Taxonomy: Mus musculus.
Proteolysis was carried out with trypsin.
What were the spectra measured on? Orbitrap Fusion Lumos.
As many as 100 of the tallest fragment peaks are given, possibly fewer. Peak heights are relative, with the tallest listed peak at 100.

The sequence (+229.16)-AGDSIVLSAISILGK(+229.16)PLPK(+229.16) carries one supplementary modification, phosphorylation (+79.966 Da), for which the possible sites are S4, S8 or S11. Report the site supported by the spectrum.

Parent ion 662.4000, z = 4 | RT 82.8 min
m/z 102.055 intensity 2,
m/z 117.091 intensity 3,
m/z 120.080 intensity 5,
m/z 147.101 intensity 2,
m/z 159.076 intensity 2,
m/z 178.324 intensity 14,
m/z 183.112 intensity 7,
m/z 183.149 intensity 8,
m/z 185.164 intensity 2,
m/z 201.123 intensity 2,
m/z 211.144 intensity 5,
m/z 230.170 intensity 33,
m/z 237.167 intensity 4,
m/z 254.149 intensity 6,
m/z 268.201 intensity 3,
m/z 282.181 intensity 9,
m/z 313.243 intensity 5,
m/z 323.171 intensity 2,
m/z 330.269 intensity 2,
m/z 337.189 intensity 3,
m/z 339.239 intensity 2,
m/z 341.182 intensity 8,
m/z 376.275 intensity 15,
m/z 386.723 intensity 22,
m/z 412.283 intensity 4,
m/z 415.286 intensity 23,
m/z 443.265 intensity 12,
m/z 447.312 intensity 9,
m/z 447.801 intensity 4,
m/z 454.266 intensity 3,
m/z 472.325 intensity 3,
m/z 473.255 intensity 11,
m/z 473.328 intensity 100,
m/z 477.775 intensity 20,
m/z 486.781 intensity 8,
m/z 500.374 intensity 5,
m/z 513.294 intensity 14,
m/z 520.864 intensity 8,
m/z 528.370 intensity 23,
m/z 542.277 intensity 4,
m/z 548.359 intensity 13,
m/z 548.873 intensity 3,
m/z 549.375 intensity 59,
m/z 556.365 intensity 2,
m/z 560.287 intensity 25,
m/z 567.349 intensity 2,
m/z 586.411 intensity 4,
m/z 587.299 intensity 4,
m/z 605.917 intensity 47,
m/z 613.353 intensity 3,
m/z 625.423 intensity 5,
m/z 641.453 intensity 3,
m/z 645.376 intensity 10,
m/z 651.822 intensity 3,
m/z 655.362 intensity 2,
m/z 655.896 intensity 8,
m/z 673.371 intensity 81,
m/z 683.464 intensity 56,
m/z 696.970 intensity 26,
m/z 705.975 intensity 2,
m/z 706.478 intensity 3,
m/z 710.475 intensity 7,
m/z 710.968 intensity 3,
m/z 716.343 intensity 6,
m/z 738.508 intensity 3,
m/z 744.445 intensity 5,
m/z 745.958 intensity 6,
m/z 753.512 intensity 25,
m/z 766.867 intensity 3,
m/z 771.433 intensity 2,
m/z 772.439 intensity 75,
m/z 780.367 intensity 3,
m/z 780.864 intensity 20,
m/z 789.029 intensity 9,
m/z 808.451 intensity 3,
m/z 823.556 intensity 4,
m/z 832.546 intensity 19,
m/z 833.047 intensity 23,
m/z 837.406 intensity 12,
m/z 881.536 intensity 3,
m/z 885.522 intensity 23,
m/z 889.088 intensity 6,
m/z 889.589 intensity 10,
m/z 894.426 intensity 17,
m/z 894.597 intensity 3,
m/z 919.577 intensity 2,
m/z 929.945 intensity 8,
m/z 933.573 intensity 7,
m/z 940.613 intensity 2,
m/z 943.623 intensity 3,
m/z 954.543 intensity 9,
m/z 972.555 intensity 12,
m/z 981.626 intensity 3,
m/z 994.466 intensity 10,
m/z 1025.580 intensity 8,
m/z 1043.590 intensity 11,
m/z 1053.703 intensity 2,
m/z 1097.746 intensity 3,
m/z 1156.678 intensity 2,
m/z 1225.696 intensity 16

There is a fit between y9(2+) at 745.958, b8 at 972.555 and b9 at 1043.590 and S11, and none between y9(2+) at 745.958, b8 at 972.555 and b9 at 1043.590 and S8. It is S11, and not S4, that fits b4 at 560.287, b5 at 673.371 and b6 at 772.439. The answer is S11, corresponding to (+229.16)-AGDSIVLSAIS(+79.97)ILGK(+229.16)PLPK(+229.16).

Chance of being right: 0.99
Fragment assignments:
159.08 → SA internal
183.11 → SI-H2O internal
183.15 → PL-CO internal
201.12 → SI internal
211.14 → PL internal
230.17 → whole tag
237.17 → y2(2+)
376.28 → y1
415.29 → GK(+229.16) internal
473.26 → b3
473.33 → y2
520.86 → y5(2+)
528.37 → LGK(+229.16) internal
542.28 → b4-H2O
549.38 → y6(2+)
560.29 → b4
586.41 → y3
605.92 → y7(2+)
625.42 → LGK(+229.16)P internal
641.45 → ILGK(+229.16) internal
645.38 → a5
655.36 → b5-H2O
673.37 → b5
683.46 → y4
696.97 → y9-H3PO4(2+)
744.45 → a6
745.96 → y9(2+)
753.51 → y10-H3PO4(2+)
772.44 → b6
789.03 → y11-H3PO4(2+)
832.55 → y12-H3PO4(2+)
833.05 → y12-H3PO4(2+) isotope
881.54 → y12(2+)
885.52 → b7
889.09 → y13-H3PO4(2+)
889.59 → y13-H3PO4(2+) isotope
933.57 → b15-H3PO4(2+)
954.54 → b8-H2O
972.56 → b8
1025.58 → b9-H2O
1043.59 → b9
1097.75 → y6
1156.68 → b10
1225.70 → b11-H3PO4